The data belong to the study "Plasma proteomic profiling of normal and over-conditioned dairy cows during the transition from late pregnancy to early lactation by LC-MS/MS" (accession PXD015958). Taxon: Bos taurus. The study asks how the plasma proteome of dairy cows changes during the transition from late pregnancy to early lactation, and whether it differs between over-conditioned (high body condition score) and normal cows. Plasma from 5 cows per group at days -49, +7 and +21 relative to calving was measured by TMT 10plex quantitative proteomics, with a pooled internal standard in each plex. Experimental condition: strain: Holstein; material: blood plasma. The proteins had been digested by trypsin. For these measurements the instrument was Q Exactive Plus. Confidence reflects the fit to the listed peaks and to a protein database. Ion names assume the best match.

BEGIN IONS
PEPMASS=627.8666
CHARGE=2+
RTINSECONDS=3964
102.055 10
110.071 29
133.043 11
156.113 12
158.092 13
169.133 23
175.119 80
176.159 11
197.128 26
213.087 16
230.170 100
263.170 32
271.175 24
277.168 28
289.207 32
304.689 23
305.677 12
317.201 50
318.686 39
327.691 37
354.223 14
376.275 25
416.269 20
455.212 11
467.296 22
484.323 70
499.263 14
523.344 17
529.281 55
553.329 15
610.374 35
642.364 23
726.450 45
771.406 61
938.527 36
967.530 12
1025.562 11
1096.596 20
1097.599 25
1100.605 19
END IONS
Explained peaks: y1 +R at 175.119, y4 +PVL at 484.323, y6 +LE at 726.450, y8 +PD at 938.527, b1 +[+229.1629]-S at 317.201, b3 +PD at 529.281, b4 +L at 642.364, b5 +E at 771.406, b7 +PV at 967.530, y1-NH3 at 158.092, y2-NH3 at 271.175, y4-NH3 at 467.296, a1 at 289.207, PV-CO internal at 169.133, PV internal at 197.128, PD internal at 213.087, PDLE internal at 455.212, immonium E at 102.055, intact tag at 230.170
Assignment: [+229.1629]-SPDLEPVLR 99%
Molecular formula: C53[13C]4H96N13[15N]O17
Theoretical neutral mass: 1253.7182 Da
Share of listed intensity explained: 61%
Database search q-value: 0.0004
Neutral mass: 1253.719 Da
Stretches of unproven order: P2-D3, P6-V7